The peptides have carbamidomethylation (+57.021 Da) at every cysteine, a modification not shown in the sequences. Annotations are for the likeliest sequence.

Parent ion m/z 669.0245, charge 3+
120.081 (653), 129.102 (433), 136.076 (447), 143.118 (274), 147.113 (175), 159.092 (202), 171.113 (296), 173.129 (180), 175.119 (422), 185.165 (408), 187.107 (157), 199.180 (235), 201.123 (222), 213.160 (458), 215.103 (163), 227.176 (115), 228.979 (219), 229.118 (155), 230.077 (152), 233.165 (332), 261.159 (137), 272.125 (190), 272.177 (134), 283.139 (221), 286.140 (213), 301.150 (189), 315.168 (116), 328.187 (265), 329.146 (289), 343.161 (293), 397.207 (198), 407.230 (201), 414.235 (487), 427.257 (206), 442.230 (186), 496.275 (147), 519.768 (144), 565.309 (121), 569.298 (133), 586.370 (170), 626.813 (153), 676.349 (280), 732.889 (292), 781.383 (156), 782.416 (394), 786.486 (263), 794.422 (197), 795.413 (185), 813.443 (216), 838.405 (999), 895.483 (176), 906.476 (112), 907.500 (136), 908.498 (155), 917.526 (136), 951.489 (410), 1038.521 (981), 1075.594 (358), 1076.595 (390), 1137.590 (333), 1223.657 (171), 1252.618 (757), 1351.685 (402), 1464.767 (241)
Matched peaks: 147.113 = y1 | 781.383 = y6 | 838.405 = y7 | 951.489 = y8 | 1038.521 = y9 | 519.768 = y9++ | 1137.590 = y10 | 569.298 = y10++ | 1252.618 = y11 | 626.813 = y11++ | 1351.685 = y12 | 676.349 = y12++ | 1464.767 = y13 | 732.889 = y13++ | 782.416 = y14++ | 171.113 = b2 | 286.140 = b3 | 343.161 = b4 | 442.230 = b5 | 129.102 = y1-H2O | 187.107 = y3-NH3++ | 143.118 = a2 | 315.168 = a4 | 173.129 = int(SI-CO) | 185.165 = int(VL-CO) | 201.123 = int(SI) | 213.160 = int(VL) | 215.103 = int(VD) | 230.077 = int(GDG) | 272.125 = int(DGV) | 328.187 = int(LVD) | 329.146 = int(GDGV) | 427.257 = int(VLVD) | 120.081 = imm F
ID: LGDGVVLVDVSIGS[Formyl]EFKDK
Confidence in the match: uncertain
Observed mass: 2004.052 Da

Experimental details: Sample conditions: organism: Metallosphaera javensis; material: whole cells; treatment: none (host monoculture). Proteins were digested with trypsin. Spectra were recorded on Orbitrap Exploris 480 using HCD fragmentation.